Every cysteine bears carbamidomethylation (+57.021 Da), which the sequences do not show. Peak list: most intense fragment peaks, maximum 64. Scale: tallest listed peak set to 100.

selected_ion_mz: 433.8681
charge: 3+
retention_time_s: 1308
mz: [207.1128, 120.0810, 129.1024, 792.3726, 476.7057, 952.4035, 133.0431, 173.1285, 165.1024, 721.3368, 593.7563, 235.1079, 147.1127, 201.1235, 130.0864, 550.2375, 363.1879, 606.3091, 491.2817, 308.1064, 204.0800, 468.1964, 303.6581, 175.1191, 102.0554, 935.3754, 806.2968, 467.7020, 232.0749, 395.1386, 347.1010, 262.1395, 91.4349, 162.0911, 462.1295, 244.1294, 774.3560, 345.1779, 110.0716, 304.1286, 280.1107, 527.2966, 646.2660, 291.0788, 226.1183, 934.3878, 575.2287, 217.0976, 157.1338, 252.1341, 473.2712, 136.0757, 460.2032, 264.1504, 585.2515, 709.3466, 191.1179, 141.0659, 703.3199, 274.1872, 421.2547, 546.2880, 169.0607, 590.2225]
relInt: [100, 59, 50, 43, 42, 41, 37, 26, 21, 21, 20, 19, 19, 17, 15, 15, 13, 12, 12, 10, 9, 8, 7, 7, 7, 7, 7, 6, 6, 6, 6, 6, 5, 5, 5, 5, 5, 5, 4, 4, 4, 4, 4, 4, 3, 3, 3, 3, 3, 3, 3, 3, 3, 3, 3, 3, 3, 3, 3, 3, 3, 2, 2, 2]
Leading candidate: ISFCADDKTDK - high
Precursor error: +0.9 ppm; Matched intensity: 85%; Precursor neutral mass: 1298.582 Da; Order not fixed by the main ion series: none
Ion assignments:
imm(F): 120.0810
y1-H2O: 129.1024
y1-NH3: 130.0864
imm(C(cam)): 133.0431
y1: 147.1127
a2: 173.1285
b2: 201.1235
internal CA-CO: 204.0800
internal SF-CO: 207.1128
internal SF-H2O: 217.0976
internal CA: 232.0749
internal SF: 235.1079
y2-H2O: 244.1294
y2: 262.1395
internal FC-CO: 280.1107
y5²⁺: 303.6581
internal FC: 308.1064
y3-H2O: 345.1779
internal CAD: 347.1010
y3: 363.1879
internal SFC: 395.1386
b8-H2O²⁺: 460.2032
internal CADD: 462.1295
y8-H2O²⁺: 467.7020
y8-NH3²⁺: 468.1964
y4-H2O: 473.2712
y8²⁺: 476.7057
y4: 491.2817
y9²⁺: 550.2375
y10²⁺: 593.7563
y5: 606.3091
y6-H2O: 703.3199
y6: 721.3368
y7-H2O: 774.3560
y7: 792.3726
y8-H2O: 934.3878
y8-NH3: 935.3754
y8: 952.4035

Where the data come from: The material is from Mus musculus. Proximity labelling study identifying proteins near mitofusin 2: biotinylated proteins from mouse B16F10 melanoma cells stably expressing TurboID-MFN2 were enriched on streptavidin beads and analysed by proteomics. Conditions of this sample: strain: B16F10; material: cells; genotype: stable expression of TurboID-MFN2; extract: streptavidin pull-down of biotinylated proteins. Digestion protease: trypsin. Spectra were recorded on Q Exactive using HCD fragmentation.